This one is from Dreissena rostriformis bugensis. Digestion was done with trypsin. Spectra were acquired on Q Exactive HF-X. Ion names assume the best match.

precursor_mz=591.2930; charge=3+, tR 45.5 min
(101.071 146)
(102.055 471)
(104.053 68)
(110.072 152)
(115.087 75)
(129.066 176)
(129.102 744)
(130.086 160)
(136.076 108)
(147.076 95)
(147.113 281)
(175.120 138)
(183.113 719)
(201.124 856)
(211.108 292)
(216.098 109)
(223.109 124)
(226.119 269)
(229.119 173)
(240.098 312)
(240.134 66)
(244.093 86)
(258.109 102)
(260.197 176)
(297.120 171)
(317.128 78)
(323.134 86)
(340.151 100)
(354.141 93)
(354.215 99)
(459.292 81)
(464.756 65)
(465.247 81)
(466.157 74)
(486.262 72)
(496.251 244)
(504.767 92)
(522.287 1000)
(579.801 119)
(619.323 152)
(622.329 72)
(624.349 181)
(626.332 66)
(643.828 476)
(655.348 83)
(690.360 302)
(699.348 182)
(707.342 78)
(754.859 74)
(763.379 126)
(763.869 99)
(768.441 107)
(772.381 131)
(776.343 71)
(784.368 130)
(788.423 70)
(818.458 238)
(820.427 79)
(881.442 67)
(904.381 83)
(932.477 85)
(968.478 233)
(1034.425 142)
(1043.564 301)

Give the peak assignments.
| m/z | ion |
|---|---|
| 147.113 | y(1) |
| 260.197 | y(2) |
| 459.292 | y(4) |
| 619.323 | y(5) |
| 690.360 | y(6) |
| 818.458 | y(7) |
| 1043.564 | y(9) |
| 522.287 | y(9)²⁺ |
| 579.801 | y(10)²⁺ |
| 643.828 | y(12)²⁺ |
| 772.381 | y(14)²⁺ |
| 229.119 | b(2) |
| 129.102 | y(1)-H2O |
| 130.086 | y(1)-NH3 |
| 465.247 | y(8)-NH3²⁺ |
| 699.348 | y(13)-NH3²⁺ |
| 763.379 | y(14)-H2O²⁺ |
| 763.869 | y(14)-NH3²⁺ |
| 211.108 | b(2)-H2O |
| 340.151 | b(3)-H2O |
| 102.055 | a(1) |
| 201.124 | a(2) |
| 129.066 | int. GA |
| 226.119 | int. PQ |
| 240.098 | int. EQ-H2O |
| 244.093 | int. GAD |
| 258.109 | int. EQ |
| 354.215 | int. PQK |
| 101.071 | imm Q |

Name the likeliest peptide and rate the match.
EVEQGADPQKAC[Carbamidomethyl]AQLK (prob. 99%)

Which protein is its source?
Saposin B-type domain-containing protein (DPMN_024834, A0A9D4LS46, Dreissena polymorpha), residues 77 to 92.

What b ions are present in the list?
b2.